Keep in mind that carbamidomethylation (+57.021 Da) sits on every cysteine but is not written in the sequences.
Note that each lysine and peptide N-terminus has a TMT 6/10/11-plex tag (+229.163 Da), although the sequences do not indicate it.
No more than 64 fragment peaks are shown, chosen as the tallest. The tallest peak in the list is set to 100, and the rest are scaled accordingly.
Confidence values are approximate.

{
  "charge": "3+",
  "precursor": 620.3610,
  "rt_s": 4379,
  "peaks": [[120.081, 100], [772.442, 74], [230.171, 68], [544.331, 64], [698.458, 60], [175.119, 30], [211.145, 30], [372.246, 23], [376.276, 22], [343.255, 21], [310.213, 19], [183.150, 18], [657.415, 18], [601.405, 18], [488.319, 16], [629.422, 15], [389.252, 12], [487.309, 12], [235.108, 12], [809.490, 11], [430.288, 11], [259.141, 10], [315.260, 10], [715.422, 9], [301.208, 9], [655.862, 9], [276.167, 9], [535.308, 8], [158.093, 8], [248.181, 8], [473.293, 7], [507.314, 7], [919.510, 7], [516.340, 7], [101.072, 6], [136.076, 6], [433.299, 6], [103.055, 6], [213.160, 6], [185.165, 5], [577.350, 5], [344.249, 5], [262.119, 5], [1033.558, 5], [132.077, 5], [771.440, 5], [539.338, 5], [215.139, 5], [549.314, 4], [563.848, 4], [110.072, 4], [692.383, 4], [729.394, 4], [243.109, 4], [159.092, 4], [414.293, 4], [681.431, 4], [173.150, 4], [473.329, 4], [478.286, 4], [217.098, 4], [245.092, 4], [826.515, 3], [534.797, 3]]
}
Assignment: LSGGIDFNQPLVITR
How sure: very strong
Modifications: only the fixed ones
Chemical formula: C81[13C]4H140N21[15N]O24
Monoisotopic mass: 1858.0515 Da
Precursor error: +5.2 ppm
Share of listed intensity explained: 78%
Backbone bonds with an ion: 14 of 14
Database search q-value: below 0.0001
Protein match: PDZ and LIM domain protein 3 (Pdlim3, O70209)
Protein positions: 17-31
Measured neutral mass: 1858.061 Da
Explained peaks: Imm-Q 101.07; Imm-F 120.08; y1-NH3+ 158.09; y1+ 175.12; internal-PL-CO 183.15; internal-LV-CO 185.17; internal-PL 211.15; internal-LV 213.16; internal-IT 215.14; tag ion 230.17; internal-NQ 243.11; y2-NH3+ 259.14; internal-FN 262.12; y2+ 276.17; y5++ 301.21; internal-PLV 310.21; a1+ 315.26; b1+ 343.26; y3+ 389.25; b2+ 430.29; b3+ 487.31; y4+ 488.32; y9-H2O++ 535.31; b4+ 544.33; y5+ 601.41; a5+ 629.42; b5+ 657.42; y6-NH3+ 681.43; y6+ 698.46; b6+ 772.44; y7-NH3+ 809.49; y7+ 826.52; b7+ 919.51; b8+ 1033.56

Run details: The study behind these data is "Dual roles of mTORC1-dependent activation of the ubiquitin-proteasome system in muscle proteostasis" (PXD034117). Sample: Mus musculus. The sample: material: skeletal muscle. Proteins were cut into peptides with trypsin. The instrument in this experiment was Q Exactive HF.